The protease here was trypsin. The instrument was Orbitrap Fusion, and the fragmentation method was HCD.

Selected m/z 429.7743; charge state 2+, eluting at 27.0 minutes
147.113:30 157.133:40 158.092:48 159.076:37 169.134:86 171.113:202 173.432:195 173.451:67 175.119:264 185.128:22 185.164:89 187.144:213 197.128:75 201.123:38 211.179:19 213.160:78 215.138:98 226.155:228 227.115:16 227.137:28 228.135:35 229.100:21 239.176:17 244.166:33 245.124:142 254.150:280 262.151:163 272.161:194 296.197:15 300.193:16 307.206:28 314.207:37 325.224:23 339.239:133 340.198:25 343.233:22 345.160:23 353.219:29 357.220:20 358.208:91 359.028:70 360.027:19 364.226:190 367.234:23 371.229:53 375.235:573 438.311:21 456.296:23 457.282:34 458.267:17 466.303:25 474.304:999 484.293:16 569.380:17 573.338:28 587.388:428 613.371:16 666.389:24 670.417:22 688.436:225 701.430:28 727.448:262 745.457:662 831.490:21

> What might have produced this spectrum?
LGTLVLSR
Est. probability: 0.99

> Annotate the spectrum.
y1-NH3 (158.092), internal-GT (159.076), b2 (171.113), y1 (175.119), internal-LV-CO (185.164), internal-TL-CO (187.144), internal-TL-H2O (197.128), internal-LS (201.123), internal-LV (213.160), internal-TL (215.138), a3 (244.166), y2-NH3 (245.124), b3-H2O (254.150), y2 (262.151), b3 (272.161), internal-TLV-H2O (296.197), internal-VLS (300.193), internal-TLV (314.207), y3-H2O (357.220), y3-NH3 (358.208), y7-H2O++ (364.226), b4-H2O (367.234), internal-GTLV (371.229), y3 (375.235), y4-H2O (456.296), b5-H2O (466.303), y4 (474.304), y5-H2O (569.380), y5 (587.388), y6 (688.436), y7-H2O (727.448), y7 (745.457)

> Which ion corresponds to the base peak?
At m/z 474.304: y4, corresponding to the last 4 residues (VLSR), charge 1+.

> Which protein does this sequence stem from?
Global transcriptional regulator CodY (codY, Q18BE1), residues 124 to 131.

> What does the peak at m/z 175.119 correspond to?
Peak at m/z 175.119, assigned y1: the last residue (R), charge 1+.